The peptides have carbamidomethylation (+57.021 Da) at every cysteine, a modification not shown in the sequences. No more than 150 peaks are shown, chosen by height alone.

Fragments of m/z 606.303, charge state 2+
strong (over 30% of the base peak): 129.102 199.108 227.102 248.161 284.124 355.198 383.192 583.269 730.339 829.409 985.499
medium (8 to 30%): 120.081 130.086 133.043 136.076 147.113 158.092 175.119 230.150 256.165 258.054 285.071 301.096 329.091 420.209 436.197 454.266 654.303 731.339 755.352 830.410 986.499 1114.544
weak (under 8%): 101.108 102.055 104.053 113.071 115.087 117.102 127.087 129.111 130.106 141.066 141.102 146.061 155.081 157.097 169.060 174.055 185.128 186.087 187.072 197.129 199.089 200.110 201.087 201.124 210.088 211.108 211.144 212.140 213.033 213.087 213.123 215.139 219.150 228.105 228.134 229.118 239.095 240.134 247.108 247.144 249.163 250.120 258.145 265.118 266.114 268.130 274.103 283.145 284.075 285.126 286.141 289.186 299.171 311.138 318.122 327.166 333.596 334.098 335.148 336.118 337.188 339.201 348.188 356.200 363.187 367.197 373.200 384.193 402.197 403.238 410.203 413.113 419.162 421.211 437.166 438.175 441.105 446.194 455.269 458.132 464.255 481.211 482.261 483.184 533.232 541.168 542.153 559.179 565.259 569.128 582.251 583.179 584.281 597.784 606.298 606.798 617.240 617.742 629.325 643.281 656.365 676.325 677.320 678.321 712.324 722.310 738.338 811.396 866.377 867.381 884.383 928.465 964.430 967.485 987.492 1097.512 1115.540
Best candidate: PEGVVFYGDTK, probability 99%
Molecular formula: C56H82N12O18; Calculated mass: 1210.5870 Da; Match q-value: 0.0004; Protein: Sex hormone-binding globulin (shbg, A0A1S3N6W1); Precursor neutral mass: 1210.591 Da; Peptide ends: one end was not made by the enzyme; Order not shown by the fragments: none
Peak annotations: 101.108 imm K, 102.055 imm E, 120.081 imm F, 129.102 y1-18, 130.086 y1-17, 130.106 y1-18 13C, 136.076 imm Y, 147.113 y1, 157.097 int. GV, 169.060 int. EG-18, 187.072 int. EG, 199.108 a2, 200.110 a2 13C, 219.150 int. VF-28, 227.102 b2, 228.105 b2 13C, 230.150 y2-18, 247.144 int. VF, 248.161 y2, 249.163 y2 13C, 256.165 int. GVV, 266.114 b3-18, 268.130 int. EGV-18, 274.103 int. GDT, 283.145 int. FY-28, 284.124 b3, 285.126 b3 13C, 286.141 int. EGV, 311.138 int. FY, 336.118 int. YGD, 355.198 a4, 356.200 a4 13C, 363.187 y3, 383.192 b4, 384.193 b4 13C, 402.197 y4-18, 420.209 y4, 421.211 y4 13C, 437.166 int. YGDT, 454.266 a5, 455.269 a5 13C, 464.255 b5-18, 482.261 b5, 483.184 int. FYGD, 565.259 y5-18, 583.269 y5, 597.784 parent-17(2+), 606.298 parent(2+), 606.798 parent(2+) 13C, 629.325 b6, 712.324 y6-18, 730.339 y6, 731.339 y6 13C, 811.396 y7-18, 829.409 y7, 830.410 y7 13C, 967.485 y9-18, 985.499 y9, 986.499 y9 13C, 1097.512 y10-17, 1114.544 y10, 1115.540 y10 13C

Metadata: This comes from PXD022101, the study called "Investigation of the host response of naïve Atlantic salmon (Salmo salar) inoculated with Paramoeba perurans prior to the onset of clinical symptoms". Material from Salmo salar was analysed. Recorded for this sample: material: blood serum. Digested with trypsin. Recorded with HCD fragmentation (instrument: Q Exactive).